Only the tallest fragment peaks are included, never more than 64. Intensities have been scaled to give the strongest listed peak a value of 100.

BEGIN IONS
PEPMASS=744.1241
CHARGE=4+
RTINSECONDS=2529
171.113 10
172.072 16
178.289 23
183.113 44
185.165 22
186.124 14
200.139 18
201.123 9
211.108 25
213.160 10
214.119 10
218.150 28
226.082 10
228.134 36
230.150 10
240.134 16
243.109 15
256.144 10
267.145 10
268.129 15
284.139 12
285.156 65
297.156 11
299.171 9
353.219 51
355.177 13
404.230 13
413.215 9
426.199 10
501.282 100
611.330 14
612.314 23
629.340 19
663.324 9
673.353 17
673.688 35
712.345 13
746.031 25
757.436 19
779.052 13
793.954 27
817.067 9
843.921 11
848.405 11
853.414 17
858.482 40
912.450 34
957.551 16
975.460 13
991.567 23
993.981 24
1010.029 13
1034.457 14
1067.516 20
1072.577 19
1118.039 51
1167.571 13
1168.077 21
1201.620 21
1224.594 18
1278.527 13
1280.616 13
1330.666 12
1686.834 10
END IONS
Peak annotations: [(218.15, "y2 +AK"), (404.23, "y3 +W"), (501.28, "y4 +P"), (629.34, "y5 +Q"), (757.44, "y6 +K"), (858.48, "y7 +T"), (957.55, "y8 +V"), (1072.58, "y9 +D"), (1201.62, "y10 +E"), (1330.67, "y11 +E"), (1686.83, "y14 +ENL"), (843.92, "y14^2+"), (912.45, "y15^2+ +H"), (993.98, "y16^2+ +Y"), (1067.52, "y17^2+ +F"), (1118.04, "y18^2+ +T"), (1167.57, "y19^2+ +V"), (1224.59, "y20^2+ +N"), (228.13, "b2 +LN"), (285.16, "b3 +G"), (201.12, "y2-17"), (612.31, "y5-17"), (211.11, "b2-17"), (267.15, "b3-18"), (268.13, "b3-17"), (200.14, "a2"), (171.11, "internal GL"), (172.07, "internal NG"), (186.12, "internal NV-28"), (214.12, "internal NV"), (230.15, "internal TK"), (243.11, "internal QN"), (256.14, "internal PW-28"), (284.14, "internal PW"), (299.17, "internal GLQ"), (355.18, "internal PWA"), (413.22, "internal NGLQ"), (1168.08, "y19^2+ M+1")]
ID: LNGLQNVTFYHENLEEDVTKQPWAK
Est. probability: 99%
Monoisotopic mass: 2972.4668 Da | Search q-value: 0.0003 | Measured neutral mass: 2972.467 Da | Residues whose order the peaks leave open: L1-N2, L4-Q5, E12-L14, A24-K25

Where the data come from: Derived from Escherichia coli. Conditions of this sample: run type: fraction series; strain: K12; material: affinity pull-down eluate from cell lysate; genotype: SPA-tagged nusG; treatment: anti-FLAG pull-down, bait NusG; extract: sulfo-SDA crosslinked tryptic peptides, peptide size exclusion fraction; fraction: SEC fraction 07. Proteins were cut into peptides with trypsin. Spectrometer: Orbitrap Fusion Lumos.